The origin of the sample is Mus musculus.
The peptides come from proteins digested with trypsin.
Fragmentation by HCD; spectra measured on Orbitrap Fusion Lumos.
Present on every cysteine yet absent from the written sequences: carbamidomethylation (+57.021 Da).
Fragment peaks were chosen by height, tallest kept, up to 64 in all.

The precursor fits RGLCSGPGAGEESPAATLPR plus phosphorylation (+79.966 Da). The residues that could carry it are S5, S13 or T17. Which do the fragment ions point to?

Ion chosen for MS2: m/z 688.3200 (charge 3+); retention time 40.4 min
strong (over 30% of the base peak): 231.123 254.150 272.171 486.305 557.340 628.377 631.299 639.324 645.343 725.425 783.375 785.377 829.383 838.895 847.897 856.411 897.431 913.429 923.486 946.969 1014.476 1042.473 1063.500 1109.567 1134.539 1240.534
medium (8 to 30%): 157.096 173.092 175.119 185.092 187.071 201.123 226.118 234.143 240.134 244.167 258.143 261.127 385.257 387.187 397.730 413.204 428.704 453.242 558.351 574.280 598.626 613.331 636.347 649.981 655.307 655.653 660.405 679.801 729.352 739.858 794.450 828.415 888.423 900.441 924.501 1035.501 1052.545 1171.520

The evidence from y(4) at 486.305, y(5) at 557.340 and y(7) at 725.425 fits S13 and not T17. The signal assigned to b(6) at 631.299, b(8) at 785.377 and b(11) at 1042.473 is compatible with S13 and not with S5. S13 carries the modification: RGLCSGPGAGEES[Phospho]PAATLPR.

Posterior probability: 0.99
Interpreted peaks: 173.092 is internal AT; 175.119 is y(1); 187.071 is internal GE; 226.118 is internal PGA; 240.134 is internal PAA; 272.171 is y(2); 385.257 is y(3); 397.730 is y(8)-H3PO4 2+; 428.704 is b(9) 2+; 486.305 is y(4); 557.340 is y(5); 574.280 is b(5); 628.377 is y(6); 631.299 is b(6); 655.653 is precursor-H3PO4 3+; 725.425 is y(7); 739.858 is y(16)-H3PO4 2+; 785.377 is b(8); 794.450 is y(8)-H3PO4; 828.415 is a(9); 856.411 is b(9); 913.429 is b(10); 923.486 is y(9)-H3PO4; 1014.476 is a(11); 1042.473 is b(11); 1052.545 is y(10)-H3PO4; 1109.567 is y(11)-H3PO4; 1171.520 is b(12); 1240.534 is b(13)-H3PO4